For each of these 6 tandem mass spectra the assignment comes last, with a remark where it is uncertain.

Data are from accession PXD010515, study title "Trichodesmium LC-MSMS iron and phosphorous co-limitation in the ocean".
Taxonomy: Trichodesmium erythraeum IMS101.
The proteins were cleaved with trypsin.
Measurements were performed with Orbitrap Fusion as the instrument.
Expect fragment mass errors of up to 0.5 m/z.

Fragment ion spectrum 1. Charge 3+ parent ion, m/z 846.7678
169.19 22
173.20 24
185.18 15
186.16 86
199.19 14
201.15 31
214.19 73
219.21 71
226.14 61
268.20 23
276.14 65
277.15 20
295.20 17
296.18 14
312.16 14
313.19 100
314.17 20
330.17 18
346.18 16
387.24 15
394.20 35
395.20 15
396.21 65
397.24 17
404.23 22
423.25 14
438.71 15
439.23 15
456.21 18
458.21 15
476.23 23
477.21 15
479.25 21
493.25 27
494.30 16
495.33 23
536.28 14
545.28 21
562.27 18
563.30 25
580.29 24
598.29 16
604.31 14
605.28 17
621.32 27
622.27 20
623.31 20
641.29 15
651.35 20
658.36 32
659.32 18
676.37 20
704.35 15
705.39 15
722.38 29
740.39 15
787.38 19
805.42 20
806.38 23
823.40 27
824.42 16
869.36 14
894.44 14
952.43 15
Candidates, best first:
  NVVYSLFQFQPQPAVQTTAAETV	90%
Formula: C116H176N28O36
Explained intensity: 38%
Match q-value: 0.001
Protein: Protein translocase subunit SecA (secA, Q10VW7)
Assignments:
169.19 22 n/a
173.20 24 n/a
185.18 15 n/a
186.16 86 a(2)
199.19 14 n/a
201.15 31 y(2)-H2O
214.19 73 b(2)
219.21 71 y(2)
226.14 61 n/a
268.20 23 n/a
276.14 65 n/a
277.15 20 n/a
295.20 17 b(3)-H2O
296.18 14 n/a
312.16 14 n/a
313.19 100 b(3)
314.17 20 n/a
330.17 18 y(3)-H2O
346.18 16 n/a
387.24 15 n/a
394.20 35 n/a
395.20 15 n/a
396.21 65 n/a
397.24 17 n/a
404.23 22 n/a
423.25 14 n/a
438.71 15 n/a
439.23 15 n/a
456.21 18 n/a
458.21 15 b(4)-H2O
476.23 23 b(4)
477.21 15 n/a
479.25 21 n/a
493.25 27 n/a
494.30 16 n/a
495.33 23 n/a
536.28 14 n/a
545.28 21 b(5)-H2O
562.27 18 n/a
563.30 25 b(5)
580.29 24 n/a
598.29 16 n/a
604.31 14 n/a
605.28 17 n/a
621.32 27 n/a
622.27 20 n/a
623.31 20 n/a
641.29 15 n/a
651.35 20 n/a
658.36 32 b(6)-H2O
659.32 18 n/a
676.37 20 b(6)
704.35 15 n/a
705.39 15 n/a
722.38 29 n/a
740.39 15 n/a
787.38 19 n/a
805.42 20 b(7)-H2O
806.38 23 b(7)-NH3
823.40 27 b(7)
824.42 16 b(7) isotope
869.36 14 n/a
894.44 14 n/a
952.43 15 n/a

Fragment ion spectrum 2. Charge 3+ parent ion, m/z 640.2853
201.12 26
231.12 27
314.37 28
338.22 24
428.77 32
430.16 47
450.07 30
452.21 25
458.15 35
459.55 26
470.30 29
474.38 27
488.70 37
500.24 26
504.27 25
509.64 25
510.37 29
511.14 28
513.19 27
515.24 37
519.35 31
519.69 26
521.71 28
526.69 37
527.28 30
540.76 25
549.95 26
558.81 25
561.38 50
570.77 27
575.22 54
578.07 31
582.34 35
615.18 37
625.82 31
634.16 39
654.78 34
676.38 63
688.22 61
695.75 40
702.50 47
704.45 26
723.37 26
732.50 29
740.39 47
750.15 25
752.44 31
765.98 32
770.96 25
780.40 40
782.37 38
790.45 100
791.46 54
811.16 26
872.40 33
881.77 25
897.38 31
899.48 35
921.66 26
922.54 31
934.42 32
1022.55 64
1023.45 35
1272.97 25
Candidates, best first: unidentified

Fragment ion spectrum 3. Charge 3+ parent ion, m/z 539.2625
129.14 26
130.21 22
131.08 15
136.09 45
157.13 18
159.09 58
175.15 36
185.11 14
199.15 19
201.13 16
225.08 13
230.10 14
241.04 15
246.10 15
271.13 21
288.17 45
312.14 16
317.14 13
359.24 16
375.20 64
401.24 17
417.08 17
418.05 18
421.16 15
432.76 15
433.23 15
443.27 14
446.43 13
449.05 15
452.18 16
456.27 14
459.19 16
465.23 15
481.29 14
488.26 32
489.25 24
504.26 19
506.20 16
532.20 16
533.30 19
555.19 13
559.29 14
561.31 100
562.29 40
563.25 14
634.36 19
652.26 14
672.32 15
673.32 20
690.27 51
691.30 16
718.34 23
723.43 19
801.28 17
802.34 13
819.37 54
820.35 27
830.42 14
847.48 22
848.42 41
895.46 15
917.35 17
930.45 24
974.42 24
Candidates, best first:
  YKEFTQEEWSIR	90%
Formula: C74H106N18O23
Explained intensity: 46%
Assignments:
129.14 26 n/a
130.21 22 n/a
131.08 15 n/a
136.09 45 immonium Y
157.13 18 y(1)-H2O
159.09 58 immonium W
175.15 36 y(1)
185.11 14 n/a
199.15 19 n/a
201.13 16 n/a
225.08 13 n/a
230.10 14 n/a
241.04 15 n/a
246.10 15 n/a
271.13 21 y(2)-NH3
288.17 45 y(2)
312.14 16 n/a
317.14 13 n/a
359.24 16 n/a
375.20 64 y(3)
401.24 17 n/a
417.08 17 n/a
418.05 18 n/a
421.16 15 b(3)
432.76 15 n/a
433.23 15 n/a
443.27 14 n/a
446.43 13 n/a
449.05 15 n/a
452.18 16 n/a
456.27 14 n/a
459.19 16 n/a
465.23 15 n/a
481.29 14 n/a
488.26 32 n/a
489.25 24 n/a
504.26 19 n/a
506.20 16 n/a
532.20 16 n/a
533.30 19 parent-H2O(3+)
555.19 13 n/a
559.29 14 n/a
561.31 100 y(4)
562.29 40 y(4) isotope
563.25 14 n/a
634.36 19 n/a
652.26 14 b(5)-NH3
672.32 15 y(5)-H2O
673.32 20 y(5)-NH3
690.27 51 y(5)
691.30 16 y(5) isotope
718.34 23 n/a
723.43 19 n/a
801.28 17 n/a
802.34 13 n/a
819.37 54 y(6)
820.35 27 y(6) isotope
830.42 14 n/a
847.48 22 n/a
848.42 41 n/a
895.46 15 n/a
917.35 17 n/a
930.45 24 y(7)-NH3
974.42 24 n/a

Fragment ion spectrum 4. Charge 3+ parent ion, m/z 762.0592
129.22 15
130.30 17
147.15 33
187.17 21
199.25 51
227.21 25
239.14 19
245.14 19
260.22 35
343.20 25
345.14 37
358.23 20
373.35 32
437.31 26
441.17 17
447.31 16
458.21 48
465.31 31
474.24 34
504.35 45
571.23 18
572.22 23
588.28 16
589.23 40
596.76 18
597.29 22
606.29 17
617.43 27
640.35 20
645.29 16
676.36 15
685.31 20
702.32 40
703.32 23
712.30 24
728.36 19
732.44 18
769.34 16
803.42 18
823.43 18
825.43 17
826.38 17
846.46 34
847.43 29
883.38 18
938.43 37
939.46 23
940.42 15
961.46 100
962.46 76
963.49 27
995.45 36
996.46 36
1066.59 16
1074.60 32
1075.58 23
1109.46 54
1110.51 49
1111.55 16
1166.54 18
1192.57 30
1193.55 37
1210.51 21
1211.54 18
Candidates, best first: unidentified

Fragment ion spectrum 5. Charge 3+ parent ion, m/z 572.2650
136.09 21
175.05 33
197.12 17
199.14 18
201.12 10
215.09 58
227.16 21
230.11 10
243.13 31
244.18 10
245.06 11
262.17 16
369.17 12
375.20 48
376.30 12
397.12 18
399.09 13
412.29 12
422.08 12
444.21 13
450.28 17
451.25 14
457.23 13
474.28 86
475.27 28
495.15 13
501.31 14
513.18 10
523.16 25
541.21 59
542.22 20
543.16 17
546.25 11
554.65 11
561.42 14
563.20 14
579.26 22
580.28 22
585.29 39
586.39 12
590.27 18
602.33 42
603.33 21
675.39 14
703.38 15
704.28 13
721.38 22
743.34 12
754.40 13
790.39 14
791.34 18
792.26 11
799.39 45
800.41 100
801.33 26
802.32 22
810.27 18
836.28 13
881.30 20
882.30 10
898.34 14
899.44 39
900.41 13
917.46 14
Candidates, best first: unidentified

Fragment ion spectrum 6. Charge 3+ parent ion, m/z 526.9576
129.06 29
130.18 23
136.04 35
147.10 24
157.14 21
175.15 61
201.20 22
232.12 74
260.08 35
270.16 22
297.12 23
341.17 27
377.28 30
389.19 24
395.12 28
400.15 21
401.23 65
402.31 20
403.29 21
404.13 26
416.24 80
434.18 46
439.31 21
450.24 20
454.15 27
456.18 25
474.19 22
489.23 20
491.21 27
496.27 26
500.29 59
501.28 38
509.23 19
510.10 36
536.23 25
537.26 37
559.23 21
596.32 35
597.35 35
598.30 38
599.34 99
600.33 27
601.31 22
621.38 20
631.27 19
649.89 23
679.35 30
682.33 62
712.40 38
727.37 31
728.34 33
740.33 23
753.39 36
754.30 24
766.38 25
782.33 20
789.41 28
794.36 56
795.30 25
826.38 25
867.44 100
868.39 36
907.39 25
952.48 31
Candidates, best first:
  HGISTEKNIDPLVR	65%
Assignments:
129.06 29 n/a
130.18 23 n/a
136.04 35 n/a
147.10 24 n/a
157.14 21 y(1)-H2O
175.15 61 y(1)
201.20 22 n/a
232.12 74 n/a
260.08 35 n/a
270.16 22 n/a
297.12 23 n/a
341.17 27 n/a
377.28 30 b(7)(2+)
389.19 24 n/a
395.12 28 b(4)
400.15 21 n/a
401.23 65 n/a
402.31 20 n/a
403.29 21 n/a
404.13 26 n/a
416.24 80 n/a
434.18 46 b(8)(2+)
439.31 21 n/a
450.24 20 n/a
454.15 27 n/a
456.18 25 n/a
474.19 22 n/a
489.23 20 n/a
491.21 27 b(9)(2+)
496.27 26 b(5)
500.29 59 n/a
501.28 38 n/a
509.23 19 n/a
510.10 36 n/a
536.23 25 n/a
537.26 37 n/a
559.23 21 n/a
596.32 35 n/a
597.35 35 n/a
598.30 38 n/a
599.34 99 y(5)
600.33 27 y(5) isotope
601.31 22 n/a
621.38 20 n/a
631.27 19 n/a
649.89 23 n/a
679.35 30 n/a
682.33 62 n/a
712.40 38 y(6)
727.37 31 n/a
728.34 33 n/a
740.33 23 n/a
753.39 36 b(7)
754.30 24 n/a
766.38 25 n/a
782.33 20 n/a
789.41 28 n/a
794.36 56 n/a
795.30 25 n/a
826.38 25 y(7)
867.44 100 b(8)
868.39 36 b(8) isotope
907.39 25 n/a
952.48 31 n/a